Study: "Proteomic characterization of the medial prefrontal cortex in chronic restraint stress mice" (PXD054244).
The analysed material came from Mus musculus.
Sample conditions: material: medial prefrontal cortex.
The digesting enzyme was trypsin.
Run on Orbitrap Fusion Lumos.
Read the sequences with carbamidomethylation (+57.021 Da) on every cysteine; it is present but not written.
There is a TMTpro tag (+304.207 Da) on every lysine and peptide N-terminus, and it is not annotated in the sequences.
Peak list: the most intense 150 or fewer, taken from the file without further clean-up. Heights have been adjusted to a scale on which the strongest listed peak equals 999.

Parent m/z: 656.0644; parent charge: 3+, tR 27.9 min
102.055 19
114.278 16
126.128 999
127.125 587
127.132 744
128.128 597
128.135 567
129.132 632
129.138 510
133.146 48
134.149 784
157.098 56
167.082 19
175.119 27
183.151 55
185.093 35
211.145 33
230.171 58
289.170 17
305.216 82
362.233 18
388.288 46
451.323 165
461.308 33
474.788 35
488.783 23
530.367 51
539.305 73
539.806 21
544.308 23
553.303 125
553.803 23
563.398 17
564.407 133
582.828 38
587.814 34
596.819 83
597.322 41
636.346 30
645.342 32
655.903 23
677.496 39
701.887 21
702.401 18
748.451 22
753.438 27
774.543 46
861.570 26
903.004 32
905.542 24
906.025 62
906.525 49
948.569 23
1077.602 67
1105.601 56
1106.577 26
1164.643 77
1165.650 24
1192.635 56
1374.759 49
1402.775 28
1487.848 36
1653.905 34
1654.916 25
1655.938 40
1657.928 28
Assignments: 451.323 y1, 564.407 y2, 677.496 y3, 774.543 y4, 861.570 y5, 753.438 y13++, 488.783 b8++, 1105.601 b9, 553.303 b9++, 1192.635 b10, 596.819 b10++, 645.342 b11++, 1402.775 b12, 701.887 b12++, 1487.848 y13-H2O, 587.814 b10-H2O++, 636.346 b11-H2O++, 1077.602 a9, 1164.643 a10, 157.098 internal SP-CO, 167.082 internal SP-H2O, 183.151 internal PL-CO, 185.093 internal SP, 211.145 internal PL, 102.055 imm E, 305.216 tag ion, 126.128 tag reporter, 127.125 tag reporter, 127.132 tag reporter, 128.128 tag reporter, 128.135 tag reporter, 129.132 tag reporter, 129.138 tag reporter, 133.146 tag reporter, 134.149 tag reporter, 553.803 b9++ M+1, 597.322 b10++ M+1, 1165.650 a10 M+1
Proposed peptide: RVAGGSGSESPLLK
Est. probability: 0.90
Molecular formula: C73[13C]14H150N20[15N]4O26
Calculated monoisotopic mass: 1965.1504 Da
Precursor error: +10.6 ppm
Explained intensity: 88%
Bonds covered: 7 of 13
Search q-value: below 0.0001
Stretches of unproven order: V2-S8